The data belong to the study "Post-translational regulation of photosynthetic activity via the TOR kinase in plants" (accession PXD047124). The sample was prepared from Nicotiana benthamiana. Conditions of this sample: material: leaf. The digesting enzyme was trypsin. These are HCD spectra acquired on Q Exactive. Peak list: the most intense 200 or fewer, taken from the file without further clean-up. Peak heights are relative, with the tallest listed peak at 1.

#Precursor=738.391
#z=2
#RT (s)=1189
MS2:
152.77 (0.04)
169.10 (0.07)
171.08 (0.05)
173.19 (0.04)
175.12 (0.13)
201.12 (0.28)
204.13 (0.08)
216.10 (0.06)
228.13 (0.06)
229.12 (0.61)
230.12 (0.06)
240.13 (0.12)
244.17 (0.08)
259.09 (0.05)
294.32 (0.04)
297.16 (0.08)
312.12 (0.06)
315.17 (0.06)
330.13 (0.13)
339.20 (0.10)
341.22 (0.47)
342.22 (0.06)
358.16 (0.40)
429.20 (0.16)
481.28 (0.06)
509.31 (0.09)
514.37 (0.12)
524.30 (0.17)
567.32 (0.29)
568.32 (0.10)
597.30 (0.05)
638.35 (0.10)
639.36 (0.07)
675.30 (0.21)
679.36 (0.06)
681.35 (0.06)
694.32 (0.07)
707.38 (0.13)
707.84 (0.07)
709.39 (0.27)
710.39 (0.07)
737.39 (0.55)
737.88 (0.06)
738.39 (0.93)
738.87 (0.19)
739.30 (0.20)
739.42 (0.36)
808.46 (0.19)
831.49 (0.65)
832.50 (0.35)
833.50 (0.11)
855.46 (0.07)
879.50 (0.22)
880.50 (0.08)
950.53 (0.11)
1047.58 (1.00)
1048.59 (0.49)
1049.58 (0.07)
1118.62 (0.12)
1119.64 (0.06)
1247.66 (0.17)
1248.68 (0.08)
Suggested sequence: VEEAPAAVAAPEPPK
Confidence: firm, 99%
Could also be: none close
Modifications: none
Elemental formula: C66H106N16O22
Monoisotopic mass: 1474.7668 Da
Cleavages seen: 11 of 14
Measured neutral mass: 1474.767 Da
Stretches of unproven order: V1-E2, P11-E12, P14-K15
Annotation: 169.10 [int. AP]; 201.12 [a2]; 229.12 [b2]; 230.12 [b2 iso1]; 240.13 [int. APA]; 244.17 [y2]; 259.09 [int. EE]; 312.12 [int. EEA-H2O]; 330.13 [int. EEA]; 339.20 [int. PAAV]; 341.22 [y3]; 342.22 [y3 iso1]; 358.16 [b3]; 429.20 [b4]; 524.30 [y11++]; 567.32 [y5]; 568.32 [y5 iso1]; 638.35 [y6]; 639.36 [y6 iso1]; 709.39 [y7]; 710.39 [y7 iso1]; 808.46 [y8]; 879.50 [y9]; 880.50 [y9 iso1]; 950.53 [y10]; 1047.58 [y11]; 1048.59 [y11 iso1]; 1049.58 [y11 iso2]; 1118.62 [y12]; 1247.66 [y13]